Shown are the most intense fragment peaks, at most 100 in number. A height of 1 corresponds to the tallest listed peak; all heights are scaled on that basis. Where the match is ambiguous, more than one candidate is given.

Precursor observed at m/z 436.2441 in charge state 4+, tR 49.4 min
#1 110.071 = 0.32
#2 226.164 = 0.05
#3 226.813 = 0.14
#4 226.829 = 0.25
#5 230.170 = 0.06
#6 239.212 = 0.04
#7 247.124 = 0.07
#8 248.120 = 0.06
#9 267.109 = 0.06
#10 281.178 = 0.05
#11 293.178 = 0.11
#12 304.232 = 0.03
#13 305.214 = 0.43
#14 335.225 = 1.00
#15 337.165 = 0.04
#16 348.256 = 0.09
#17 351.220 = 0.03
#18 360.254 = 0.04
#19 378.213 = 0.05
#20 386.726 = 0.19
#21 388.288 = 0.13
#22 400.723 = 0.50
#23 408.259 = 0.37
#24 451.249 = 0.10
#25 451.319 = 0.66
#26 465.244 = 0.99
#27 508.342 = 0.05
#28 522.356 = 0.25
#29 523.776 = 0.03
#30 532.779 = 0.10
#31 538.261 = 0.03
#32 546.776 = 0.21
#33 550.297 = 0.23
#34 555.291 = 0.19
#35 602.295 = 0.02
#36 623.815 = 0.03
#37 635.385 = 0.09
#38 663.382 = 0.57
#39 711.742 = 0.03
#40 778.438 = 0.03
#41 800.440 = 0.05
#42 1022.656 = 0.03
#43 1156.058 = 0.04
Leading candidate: [TMTpro]-MNIHEYQAK[TMTpro], tentative, 50%; [TMTpro]-MNLHEYQAK[TMTpro], tentative, 50%
The sequence fits with Ile and with Leu.
What each peak is (top candidate): H immonium at 110.07, y1++ at 226.16, internal-HE at 267.11, cleaved tag at 305.21, b4++ at 400.72, a1 at 408.26, y1 at 451.32, b5++ at 465.24, y2 at 522.36, b6-NH3++ at 538.26, b6++ at 546.78, b2 at 550.30, b7-NH3++ at 602.30, a3 at 635.39, b3 at 663.38, b4 at 800.44

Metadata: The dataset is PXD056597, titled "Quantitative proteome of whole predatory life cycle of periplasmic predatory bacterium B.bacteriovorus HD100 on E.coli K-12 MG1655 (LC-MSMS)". Organism of origin: Bdellovibrio bacteriovorus HD100. Sample conditions: strain: HD100 and K-12 MG1655; material: cell pellet; genotype: wild type; medium: Ca/HEPES buffer. The enzyme used for digestion was trypsin. Instrument: Orbitrap Fusion Lumos.